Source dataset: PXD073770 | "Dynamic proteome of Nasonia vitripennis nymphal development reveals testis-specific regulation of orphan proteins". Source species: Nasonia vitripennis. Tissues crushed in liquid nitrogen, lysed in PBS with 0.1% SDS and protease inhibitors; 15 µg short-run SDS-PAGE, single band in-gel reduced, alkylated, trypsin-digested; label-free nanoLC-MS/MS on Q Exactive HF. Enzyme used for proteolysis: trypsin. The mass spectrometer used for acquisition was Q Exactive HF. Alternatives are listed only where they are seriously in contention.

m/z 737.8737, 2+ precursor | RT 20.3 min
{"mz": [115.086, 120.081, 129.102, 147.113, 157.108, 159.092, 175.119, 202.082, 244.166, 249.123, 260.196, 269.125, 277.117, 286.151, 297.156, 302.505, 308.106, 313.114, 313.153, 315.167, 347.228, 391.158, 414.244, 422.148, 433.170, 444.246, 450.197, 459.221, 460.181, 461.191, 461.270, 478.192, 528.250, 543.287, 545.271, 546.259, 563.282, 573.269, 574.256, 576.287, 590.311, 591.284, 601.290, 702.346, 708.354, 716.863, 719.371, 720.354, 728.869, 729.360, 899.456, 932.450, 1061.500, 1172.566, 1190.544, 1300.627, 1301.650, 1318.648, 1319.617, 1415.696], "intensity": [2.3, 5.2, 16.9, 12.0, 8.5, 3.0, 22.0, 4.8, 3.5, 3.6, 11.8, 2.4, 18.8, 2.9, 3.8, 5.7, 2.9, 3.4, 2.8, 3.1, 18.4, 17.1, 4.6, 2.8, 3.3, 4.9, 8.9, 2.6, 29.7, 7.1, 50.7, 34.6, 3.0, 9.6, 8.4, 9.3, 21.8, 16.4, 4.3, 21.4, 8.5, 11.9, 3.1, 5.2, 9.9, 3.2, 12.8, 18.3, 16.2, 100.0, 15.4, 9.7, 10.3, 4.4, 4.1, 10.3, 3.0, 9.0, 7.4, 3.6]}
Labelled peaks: [(157.108, "y1-H2O"), (159.092, "immonium W"), (175.119, "y1"), (286.151, "y2-NH3"), (414.244, "b3"), (543.287, "b4"), (576.287, "y4"), (728.869, "p-H2O++"), (729.360, "p-NH3++"), (899.456, "b7"), (932.450, "y7"), (1061.500, "y8"), (1172.566, "b9"), (1190.544, "y9"), (1300.627, "b10")]
Match: RKEELNESWQR (almost certain, 99%)
Modified residues: none | Elemental formula: C62H99N21O21 | Error: +0.3 ppm | Share of listed intensity explained: 35% | Cleavages seen: 6 of 10 | Precursor neutral mass: 1473.733 Da